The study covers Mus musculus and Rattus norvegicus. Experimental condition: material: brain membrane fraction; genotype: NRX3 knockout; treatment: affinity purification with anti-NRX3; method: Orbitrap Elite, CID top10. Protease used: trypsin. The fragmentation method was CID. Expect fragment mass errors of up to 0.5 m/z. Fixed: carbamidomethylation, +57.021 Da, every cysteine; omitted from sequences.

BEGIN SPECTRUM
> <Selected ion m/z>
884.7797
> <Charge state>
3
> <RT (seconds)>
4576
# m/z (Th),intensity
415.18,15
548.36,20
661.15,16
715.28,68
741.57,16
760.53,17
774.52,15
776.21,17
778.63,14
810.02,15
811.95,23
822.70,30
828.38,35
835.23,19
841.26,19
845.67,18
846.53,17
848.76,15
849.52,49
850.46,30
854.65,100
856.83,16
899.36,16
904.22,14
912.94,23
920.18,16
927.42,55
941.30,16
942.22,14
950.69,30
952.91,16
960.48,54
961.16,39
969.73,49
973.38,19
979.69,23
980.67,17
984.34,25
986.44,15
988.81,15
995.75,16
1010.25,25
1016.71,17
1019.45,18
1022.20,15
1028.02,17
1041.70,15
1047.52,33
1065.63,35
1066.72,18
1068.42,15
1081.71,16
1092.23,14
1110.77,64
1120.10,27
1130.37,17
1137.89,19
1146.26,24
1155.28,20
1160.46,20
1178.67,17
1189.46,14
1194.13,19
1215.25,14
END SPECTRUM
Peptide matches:
1. (+27.99)-DAEASNVLVGEVDFLDTPFIAFVR, probability 0.35
2. something else, probability 0.65
Precursor neutral mass: 2651.317 Da
Peak identities:
m/z 415.18: b4
m/z 715.28: b7
m/z 828.38: b8
m/z 835.23: y14^2+
m/z 849.52: y7
m/z 850.46: y7 M+1
m/z 912.94: y16^2+
m/z 927.42: b9
m/z 969.73: y17^2+
m/z 1047.52: y9-18
m/z 1065.63: y9
m/z 1066.72: y9 M+1
m/z 1110.77: y20-18^2+
m/z 1155.28: y21^2+
m/z 1178.67: y10